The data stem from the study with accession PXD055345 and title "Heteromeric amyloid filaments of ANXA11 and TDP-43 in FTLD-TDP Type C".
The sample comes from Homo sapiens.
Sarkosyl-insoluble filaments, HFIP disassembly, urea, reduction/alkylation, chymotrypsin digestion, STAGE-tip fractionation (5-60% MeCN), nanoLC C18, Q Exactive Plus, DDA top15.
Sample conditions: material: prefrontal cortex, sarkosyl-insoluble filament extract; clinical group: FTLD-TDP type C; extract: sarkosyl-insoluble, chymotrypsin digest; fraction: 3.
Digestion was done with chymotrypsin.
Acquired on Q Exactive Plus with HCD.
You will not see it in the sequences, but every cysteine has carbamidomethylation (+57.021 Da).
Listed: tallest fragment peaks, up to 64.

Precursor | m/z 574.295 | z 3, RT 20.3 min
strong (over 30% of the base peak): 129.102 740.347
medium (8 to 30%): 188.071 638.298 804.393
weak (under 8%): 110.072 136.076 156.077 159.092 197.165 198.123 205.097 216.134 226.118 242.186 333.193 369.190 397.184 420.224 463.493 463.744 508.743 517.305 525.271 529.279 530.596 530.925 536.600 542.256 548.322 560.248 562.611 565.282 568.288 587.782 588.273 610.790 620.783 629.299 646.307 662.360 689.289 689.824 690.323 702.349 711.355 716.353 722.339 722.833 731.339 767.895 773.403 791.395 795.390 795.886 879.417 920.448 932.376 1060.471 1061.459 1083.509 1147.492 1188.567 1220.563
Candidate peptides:
- IKTSAHYEENKSKW	almost certain, 99%
Modifications: none
Explained intensity: 46%
Bond coverage: 12 of 13
Organism: Homo sapiens
Precursor neutral mass: 1719.863 Da
Residues the ladder does not order: none
What each peak is: 110.072 [Imm-H], 136.076 [Imm-Y], 159.092 [Imm-W], 198.123 [internal KS-H2O], 205.097 [y1], 216.134 [internal KS], 242.186 [b2], 333.193 [y2], 397.184 [internal TSAH], 420.224 [y3], 536.600 [y13+++], 542.256 [y8++], 548.322 [y4], 568.288 [p-H2O+++], 610.790 [y9++], 646.307 [y10++], 662.360 [y5], 689.824 [y11++], 690.323 [y11++ isotope], 731.339 [y12-H2O++], 740.347 [y12++], 773.403 [y6-H2O], 795.390 [y13-H2O++], 795.886 [y13-NH3++], 804.393 [y13++], 920.448 [y7], 1083.509 [y8], 1220.563 [y9]